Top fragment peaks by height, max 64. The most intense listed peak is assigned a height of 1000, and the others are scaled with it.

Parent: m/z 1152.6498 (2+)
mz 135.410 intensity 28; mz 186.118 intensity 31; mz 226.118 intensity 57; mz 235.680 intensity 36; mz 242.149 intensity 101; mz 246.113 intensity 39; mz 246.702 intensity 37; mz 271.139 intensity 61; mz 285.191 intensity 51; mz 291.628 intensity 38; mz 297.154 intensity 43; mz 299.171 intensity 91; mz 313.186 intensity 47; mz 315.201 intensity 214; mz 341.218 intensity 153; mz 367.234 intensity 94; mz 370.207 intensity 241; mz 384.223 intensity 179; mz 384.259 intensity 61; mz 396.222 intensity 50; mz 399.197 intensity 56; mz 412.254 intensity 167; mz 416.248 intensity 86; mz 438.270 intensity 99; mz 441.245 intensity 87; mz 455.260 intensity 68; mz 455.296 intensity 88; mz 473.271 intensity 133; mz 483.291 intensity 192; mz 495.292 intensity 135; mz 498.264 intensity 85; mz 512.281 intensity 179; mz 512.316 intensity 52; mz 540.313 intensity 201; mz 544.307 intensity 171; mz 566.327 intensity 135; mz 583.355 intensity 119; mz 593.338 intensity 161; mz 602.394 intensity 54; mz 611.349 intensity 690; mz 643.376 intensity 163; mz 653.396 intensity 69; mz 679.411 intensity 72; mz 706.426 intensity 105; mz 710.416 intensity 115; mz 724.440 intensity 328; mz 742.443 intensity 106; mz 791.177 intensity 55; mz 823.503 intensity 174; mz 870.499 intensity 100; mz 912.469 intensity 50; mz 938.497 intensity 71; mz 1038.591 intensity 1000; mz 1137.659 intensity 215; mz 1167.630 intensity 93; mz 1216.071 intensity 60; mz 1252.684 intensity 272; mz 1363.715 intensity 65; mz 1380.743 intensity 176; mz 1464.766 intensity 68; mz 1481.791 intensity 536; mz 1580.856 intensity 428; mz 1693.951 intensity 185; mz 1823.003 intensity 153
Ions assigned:
| m/z | ion |
|---|---|
| 226.118 | internal-PAG |
| 242.149 | b3 |
| 271.139 | internal-AAGA |
| 297.154 | internal-PAGA |
| 299.171 | internal-VAAG |
| 313.186 | internal-AGAI |
| 315.201 | y3 |
| 341.218 | b4 |
| 384.259 | a5 |
| 396.222 | internal-PAGAV |
| 412.254 | b5 |
| 416.248 | y4 |
| 455.260 | y5-H2O |
| 455.296 | a6 |
| 473.271 | y5 |
| 483.291 | b6 |
| 495.292 | internal-PAGAVV |
| 512.316 | a7 |
| 540.313 | b7 |
| 544.307 | y6 |
| 583.355 | a8 |
| 593.338 | b8-H2O |
| 611.349 | b8 |
| 643.376 | y7 |
| 706.426 | b9-H2O |
| 724.440 | b9 |
| 742.443 | y8 |
| 823.503 | b10 |
| 870.499 | y10 |
| 1038.591 | y12 |
| 1137.659 | y13 |
| 1167.630 | b13 |
| 1252.684 | y14 |
| 1363.715 | y15-NH3 |
| 1380.743 | y15 |
| 1464.766 | y16-NH3 |
| 1481.791 | y16 |
| 1580.856 | y17 |
| 1693.951 | y18 |
Peptide candidates: {"GAIVAAGAIVTQDVPAGAVVAGTPAK": "99%"}
Chemical formula: C102H174N28O32 | Backbone bonds with an ion: 19 of 25 | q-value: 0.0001 | Neutral mass: 2303.285 Da

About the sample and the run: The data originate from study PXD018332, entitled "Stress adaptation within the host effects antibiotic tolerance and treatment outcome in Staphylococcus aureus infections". This sample is of Staphylococcus aureus origin. The sample: extract: insoluble protein fraction, trypsin digest. Cleaved with trypsin. For these measurements the instrument was Q Exactive.